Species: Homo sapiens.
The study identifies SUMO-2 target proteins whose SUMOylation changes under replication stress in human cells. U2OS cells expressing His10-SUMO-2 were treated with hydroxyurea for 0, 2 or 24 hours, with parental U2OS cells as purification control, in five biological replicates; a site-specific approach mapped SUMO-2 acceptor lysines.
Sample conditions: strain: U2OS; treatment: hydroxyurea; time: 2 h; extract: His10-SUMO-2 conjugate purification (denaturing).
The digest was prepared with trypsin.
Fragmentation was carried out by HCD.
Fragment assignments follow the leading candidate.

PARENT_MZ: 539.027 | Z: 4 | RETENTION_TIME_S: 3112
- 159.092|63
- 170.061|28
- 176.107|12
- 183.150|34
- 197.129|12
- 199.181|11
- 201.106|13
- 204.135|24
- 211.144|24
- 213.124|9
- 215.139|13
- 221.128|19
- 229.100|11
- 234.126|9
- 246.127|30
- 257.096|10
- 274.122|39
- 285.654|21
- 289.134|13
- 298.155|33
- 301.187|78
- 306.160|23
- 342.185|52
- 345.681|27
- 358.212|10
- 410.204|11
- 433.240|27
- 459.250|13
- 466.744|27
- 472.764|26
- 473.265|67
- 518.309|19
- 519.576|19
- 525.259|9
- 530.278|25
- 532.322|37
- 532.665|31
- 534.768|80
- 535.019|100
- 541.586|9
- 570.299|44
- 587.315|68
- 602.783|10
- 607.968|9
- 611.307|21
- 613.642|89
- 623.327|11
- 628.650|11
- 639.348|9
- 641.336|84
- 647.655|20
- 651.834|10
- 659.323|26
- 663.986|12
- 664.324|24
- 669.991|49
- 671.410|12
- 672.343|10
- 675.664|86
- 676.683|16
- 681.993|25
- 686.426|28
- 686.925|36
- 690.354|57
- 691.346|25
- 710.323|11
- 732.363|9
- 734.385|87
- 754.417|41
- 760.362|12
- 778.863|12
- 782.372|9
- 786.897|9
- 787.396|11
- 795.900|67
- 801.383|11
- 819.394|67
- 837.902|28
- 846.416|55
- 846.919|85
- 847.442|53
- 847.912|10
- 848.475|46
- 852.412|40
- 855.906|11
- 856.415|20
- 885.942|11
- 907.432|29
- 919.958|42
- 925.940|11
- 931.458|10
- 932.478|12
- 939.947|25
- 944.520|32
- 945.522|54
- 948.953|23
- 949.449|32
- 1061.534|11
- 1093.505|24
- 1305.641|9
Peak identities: prec-17(4+) iso1 (535.02), y16(3+) (613.64), y17(3+) (675.66), y15(2+) iso1 (846.92), prec-17(4+) (534.77), y14(2+) (795.90), y8 (819.39), immonium W (159.09), y7 (690.35), y15(2+) (846.42), y16(2+) (919.96), b2-17 (298.16), y15-17(2+) (837.90), y9(2+) (466.74), y7(2+) (345.68), b10-17(2+) (659.32), b9(2+) (611.31), y5 (518.31), y9 (932.48), y8-18 (801.38), y14-17(2+) (787.40), y8(2+) (410.20), y10 (1061.53), y7-18 (672.34), b9-17(2+) (602.78), y14-18(2+) (786.90), b11(2+) (732.36)
Proposed sequence: KWFTPREFEIEGDRGASK
Assignment confidence: 99%
Could also be: none in contention
Explained intensity: 36%
Cleavages seen: 9 of 17
Species: Homo sapiens
Neutral mass: 2152.079 Da